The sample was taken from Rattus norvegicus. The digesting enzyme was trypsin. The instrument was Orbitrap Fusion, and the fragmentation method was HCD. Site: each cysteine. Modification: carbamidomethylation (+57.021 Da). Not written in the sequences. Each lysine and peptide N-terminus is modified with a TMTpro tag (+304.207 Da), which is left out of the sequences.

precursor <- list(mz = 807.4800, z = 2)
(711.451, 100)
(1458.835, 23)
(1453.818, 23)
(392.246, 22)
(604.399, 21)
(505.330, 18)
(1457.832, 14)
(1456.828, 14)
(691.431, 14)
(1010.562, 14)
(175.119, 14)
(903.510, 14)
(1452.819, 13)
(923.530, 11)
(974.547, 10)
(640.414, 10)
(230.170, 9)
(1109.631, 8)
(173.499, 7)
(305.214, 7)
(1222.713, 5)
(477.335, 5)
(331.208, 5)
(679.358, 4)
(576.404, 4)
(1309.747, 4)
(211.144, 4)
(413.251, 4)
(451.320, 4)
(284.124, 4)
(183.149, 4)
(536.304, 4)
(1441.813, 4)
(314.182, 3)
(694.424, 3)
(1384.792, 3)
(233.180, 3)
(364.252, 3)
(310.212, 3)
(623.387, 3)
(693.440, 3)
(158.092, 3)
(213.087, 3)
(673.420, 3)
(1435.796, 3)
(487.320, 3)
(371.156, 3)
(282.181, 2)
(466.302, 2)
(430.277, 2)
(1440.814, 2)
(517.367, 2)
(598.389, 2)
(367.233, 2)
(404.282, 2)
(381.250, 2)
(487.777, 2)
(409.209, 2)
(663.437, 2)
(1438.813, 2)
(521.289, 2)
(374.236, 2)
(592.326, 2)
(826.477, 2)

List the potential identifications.
SLVSPDAPLVGVR
Probability: 0.99
Alternatives: none

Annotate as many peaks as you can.
711.451 = y7 | 392.246 = b1 | 604.399 = b3 | 505.330 = b2 | 691.431 = b4 | 1010.562 = y10 | 175.119 = y1 | 903.510 = b6 | 923.530 = y9 | 974.547 = b7 | 640.414 = y6 | 1109.631 = y11 | 305.214 = tag ion | 1222.713 = y12 | 477.335 = a2 | 331.208 = y3 | 576.404 = a3 | 211.144 = PL internal | 413.251 = y4-NH3 | 284.124 = PDA internal | 183.149 = PL-CO internal | 314.182 = y3-NH3 | 694.424 = y7-NH3 | 364.252 = a1 | 310.212 = PLV internal | 623.387 = y6-NH3 | 158.092 = y1-NH3 | 213.087 = PD internal | 673.420 = b4-H2O | 487.320 = b2-H2O | 371.156 = SPDA internal | 282.181 = APL internal | 466.302 = PLVGV internal | 430.277 = y4 | 367.233 = PLVG internal | 381.250 = APLV internal | 663.437 = a4 | 826.477 = y8